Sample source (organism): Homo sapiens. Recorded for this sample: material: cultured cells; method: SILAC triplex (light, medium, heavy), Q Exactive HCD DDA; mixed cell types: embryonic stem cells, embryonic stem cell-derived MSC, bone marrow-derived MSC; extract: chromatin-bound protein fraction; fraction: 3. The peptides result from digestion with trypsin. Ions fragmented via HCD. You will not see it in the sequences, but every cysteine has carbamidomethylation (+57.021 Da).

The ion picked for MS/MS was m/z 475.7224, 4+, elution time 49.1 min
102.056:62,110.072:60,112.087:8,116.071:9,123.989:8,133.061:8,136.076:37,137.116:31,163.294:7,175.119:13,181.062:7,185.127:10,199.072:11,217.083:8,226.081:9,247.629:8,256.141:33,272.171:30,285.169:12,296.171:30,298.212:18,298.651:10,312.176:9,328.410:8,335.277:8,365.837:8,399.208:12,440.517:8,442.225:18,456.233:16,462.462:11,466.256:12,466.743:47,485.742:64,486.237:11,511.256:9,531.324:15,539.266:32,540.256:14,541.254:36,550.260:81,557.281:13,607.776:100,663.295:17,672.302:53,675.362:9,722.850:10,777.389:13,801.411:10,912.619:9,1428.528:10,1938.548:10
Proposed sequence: RQNGTEDESYEYRPR
ID confidence: 0.99
Molecular formula: C78H118N26O30; Calculated monoisotopic mass: 1898.8507 Da; Mass error: +5.1 ppm; Bond coverage: 11 of 14; Source protein: Protein furry homolog-like (FRYL, O94915); Location: 84-98; Species: Homo sapiens; Neutral mass: 1898.860 Da
What each peak is: y9(2+) = 607.776, y8(2+) = 550.260, y7(2+) = 485.742, imm E = 102.056, y10(2+) = 672.302, imm Y = 136.076, y8-H2O(2+) = 541.254, b5-H2O = 539.266, y4(2+) = 296.171, y2 = 272.171, y6(2+) = 442.225, y10-H2O(2+) = 663.295, b4 = 456.233, b5-NH3 = 540.256, y1 = 175.119, b5 = 557.281, b3 = 399.208, b2 = 285.169, int(ES-H2O) = 199.072, imm R-NH3 = 112.087, int(ES) = 217.083